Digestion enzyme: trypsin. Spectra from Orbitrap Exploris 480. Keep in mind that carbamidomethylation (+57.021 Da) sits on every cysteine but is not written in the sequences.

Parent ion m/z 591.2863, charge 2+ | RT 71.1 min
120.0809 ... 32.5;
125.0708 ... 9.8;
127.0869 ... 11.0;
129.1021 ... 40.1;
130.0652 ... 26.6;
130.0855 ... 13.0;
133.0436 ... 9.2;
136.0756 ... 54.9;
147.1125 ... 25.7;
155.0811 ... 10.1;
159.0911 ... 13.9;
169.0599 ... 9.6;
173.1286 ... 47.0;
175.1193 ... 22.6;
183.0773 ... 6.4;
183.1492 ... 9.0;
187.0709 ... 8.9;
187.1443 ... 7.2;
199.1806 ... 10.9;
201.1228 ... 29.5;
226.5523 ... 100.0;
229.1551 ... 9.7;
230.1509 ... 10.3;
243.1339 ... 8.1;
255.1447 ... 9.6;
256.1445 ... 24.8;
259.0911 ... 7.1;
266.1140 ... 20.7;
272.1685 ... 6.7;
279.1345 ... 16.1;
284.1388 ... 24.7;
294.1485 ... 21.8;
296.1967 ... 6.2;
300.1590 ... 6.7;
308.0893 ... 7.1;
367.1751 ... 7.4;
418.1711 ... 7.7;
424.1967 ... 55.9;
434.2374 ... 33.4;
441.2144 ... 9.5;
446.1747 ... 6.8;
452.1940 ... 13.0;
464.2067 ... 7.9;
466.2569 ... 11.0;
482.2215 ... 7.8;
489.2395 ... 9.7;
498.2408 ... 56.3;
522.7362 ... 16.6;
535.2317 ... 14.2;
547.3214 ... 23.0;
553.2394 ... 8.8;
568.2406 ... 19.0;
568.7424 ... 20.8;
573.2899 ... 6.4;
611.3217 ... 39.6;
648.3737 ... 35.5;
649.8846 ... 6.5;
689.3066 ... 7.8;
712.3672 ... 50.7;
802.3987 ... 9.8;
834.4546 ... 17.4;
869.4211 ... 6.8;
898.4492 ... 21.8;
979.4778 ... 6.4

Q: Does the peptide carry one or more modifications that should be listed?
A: Yes, specifically oxidation on M9.

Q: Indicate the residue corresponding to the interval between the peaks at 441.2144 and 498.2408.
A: The gap comes to 57.0264. The residue that fits is glycine (G), residue mass 57.0215.

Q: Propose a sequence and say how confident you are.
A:
1. EGPWTIGFM[Oxidation]K - 0.99

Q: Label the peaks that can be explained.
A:
- 120.0809: immonium F
- 129.1021: y1-18
- 130.0855: y1-17
- 147.1125: y1
- 159.0911: immonium W
- 169.0599: b2-18
- 187.0709: b2
- 230.1509: y2-64
- 266.1140: b3-18
- 294.1485: y2
- 434.2374: y4-64
- 441.2144: y3
- 452.1940: b4-18
- 498.2408: y4
- 547.3214: y5-64
- 553.2394: b5-18
- 611.3217: y5
- 648.3737: y6-64
- 712.3672: y6
- 834.4546: y7-64
- 898.4492: y7

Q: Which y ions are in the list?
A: y1, y2, y3, y4, y5, y6 and y7.

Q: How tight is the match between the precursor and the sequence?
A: Expected m/z 591.2866; deviation -0.5 ppm.

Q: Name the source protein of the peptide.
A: ABC transporter substrate-binding protein (CBS1_05495, A0ABX5QRX1), residues 258 to 267.